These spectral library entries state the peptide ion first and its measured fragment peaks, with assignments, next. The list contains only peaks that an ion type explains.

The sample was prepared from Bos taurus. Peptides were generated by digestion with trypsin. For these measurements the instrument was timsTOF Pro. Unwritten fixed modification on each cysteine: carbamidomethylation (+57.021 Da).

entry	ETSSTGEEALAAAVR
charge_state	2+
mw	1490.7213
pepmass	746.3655
M/Z	Rel. Int.	Ion
416.262	36	y4
487.297	11	y5
488.195	19	b5-H2O
544.286	15	y11^2
600.382	20	y6
622.312	20	y13-H2O^2
671.417	25	y7
737.353	19	p-H2O^2
800.460	13	y8
929.497	11	y9
986.531	100	y10
1087.569	37	y11
1174.596	12	y12
Match confidence: secure